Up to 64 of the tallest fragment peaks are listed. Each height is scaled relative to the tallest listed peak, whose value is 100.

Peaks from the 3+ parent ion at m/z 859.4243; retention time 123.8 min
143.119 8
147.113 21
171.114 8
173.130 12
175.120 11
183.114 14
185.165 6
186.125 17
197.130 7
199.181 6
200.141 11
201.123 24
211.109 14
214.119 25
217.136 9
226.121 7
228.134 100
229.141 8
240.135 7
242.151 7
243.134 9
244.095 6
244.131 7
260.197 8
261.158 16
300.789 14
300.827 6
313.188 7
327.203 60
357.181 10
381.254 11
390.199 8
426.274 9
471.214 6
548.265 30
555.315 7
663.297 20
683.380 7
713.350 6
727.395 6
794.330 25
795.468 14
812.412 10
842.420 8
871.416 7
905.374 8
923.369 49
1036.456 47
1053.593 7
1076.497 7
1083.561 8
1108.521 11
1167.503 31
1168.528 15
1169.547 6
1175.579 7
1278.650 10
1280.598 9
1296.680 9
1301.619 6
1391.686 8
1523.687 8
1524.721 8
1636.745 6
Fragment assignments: 147.113 = y1 +K, 261.158 = y2 +N, 390.199 = y3 +E, 548.265 = y5 +GT, 663.297 = y6 +D, 794.330 = y7 +M, 923.369 = y8 +E, 1036.456 = y9 +I, 1167.503 = y10 +M, 1280.598 = y11 +L, 1523.687 = y13 +DQ, 1636.745 = y14 +I, 228.134 = b2 +LN, 327.203 = b3 +V, 426.274 = b4 +V, 555.315 = b5 +E, 683.380 = b6 +Q, 812.412 = b7 +E, 1053.593 = b9 +KI, 1296.680 = b11 +DQ, 244.131 = y2-NH3, 905.374 = y8-H2O, 211.109 = b2-NH3, 1278.650 = b11-H2O, 200.141 = a2, 186.125 = internal-NV-CO, 214.119 = internal-NV, 242.151 = internal-QL, 243.134 = internal-IE, 244.095 = internal-DQ, 313.188 = internal-NVV
Sequence: LNVVEQEKIDQLMIEMDGTENK (confident, 99%)
Elemental formula: C108H182N28O40S2 | Theoretical neutral mass: 2575.2510 Da | Mass error: +0.0 ppm | Measured neutral mass: 2575.251 Da

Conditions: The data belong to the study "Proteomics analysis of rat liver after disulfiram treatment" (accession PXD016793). This sample is of Rattus norvegicus origin. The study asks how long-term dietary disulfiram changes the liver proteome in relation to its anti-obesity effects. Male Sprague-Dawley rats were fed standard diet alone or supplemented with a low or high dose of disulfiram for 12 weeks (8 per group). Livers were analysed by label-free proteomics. Conditions of this sample: strain: Sprague-Dawley; material: liver; treatment: none (standard diet alone); dose: 0 mg/kg body weight; medium: standard diet; time: 12 weeks. Protease for the digest: trypsin. Acquired on Q Exactive with HCD.